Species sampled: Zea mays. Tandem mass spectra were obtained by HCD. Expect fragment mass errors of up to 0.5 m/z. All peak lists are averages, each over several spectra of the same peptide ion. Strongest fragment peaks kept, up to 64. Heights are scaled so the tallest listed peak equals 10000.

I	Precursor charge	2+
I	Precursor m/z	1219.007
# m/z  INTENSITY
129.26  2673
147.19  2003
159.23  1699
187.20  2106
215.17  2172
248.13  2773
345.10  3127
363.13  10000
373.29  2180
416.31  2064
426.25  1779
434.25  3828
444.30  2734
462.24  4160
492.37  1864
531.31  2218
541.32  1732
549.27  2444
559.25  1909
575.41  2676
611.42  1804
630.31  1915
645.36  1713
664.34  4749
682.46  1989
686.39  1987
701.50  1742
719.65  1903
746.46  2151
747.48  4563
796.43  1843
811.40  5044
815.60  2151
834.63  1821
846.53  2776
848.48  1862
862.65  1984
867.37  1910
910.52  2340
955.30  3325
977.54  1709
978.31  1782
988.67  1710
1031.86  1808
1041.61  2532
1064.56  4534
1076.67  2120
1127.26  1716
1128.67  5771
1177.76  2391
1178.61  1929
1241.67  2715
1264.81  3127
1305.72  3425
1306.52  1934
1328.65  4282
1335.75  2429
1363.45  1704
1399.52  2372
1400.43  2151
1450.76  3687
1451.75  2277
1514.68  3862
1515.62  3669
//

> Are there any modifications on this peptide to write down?
Yes. Reportable: carbamidomethylation on C1, carbamidomethylation on C6 and oxidation on M16.

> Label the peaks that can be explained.
129.26 -> y_1-H2O, 147.19 -> y_1, 248.13 -> b_2, 345.10 -> b_3-H2O, 363.13 -> b_3, 434.25 -> a_4, 444.30 -> b_4-H2O, 462.24 -> b_4, 492.37 -> y_4, 531.31 -> b_5-H2O, 549.27 -> b_5, 664.34 -> y_6, 811.40 -> y_7, 910.52 -> y_8, 988.67 -> y_18^2, 1041.61 -> y_9, 1128.67 -> y_10, 1241.67 -> y_11, 1328.65 -> y_12, 1514.68 -> y_14, 1515.62 -> y_14 M+1

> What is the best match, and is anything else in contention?
#1 C[Carbamidomethyl]SDVSC[Carbamidomethyl]TIDASLSMVM[Oxidation]GDDMVK (0.98)

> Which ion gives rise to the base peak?
Assignment for m/z 363.13: b_3, i.e. the first 3 residues (CSD), charge 1+.

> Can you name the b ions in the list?
b2, b3, b4 and b5.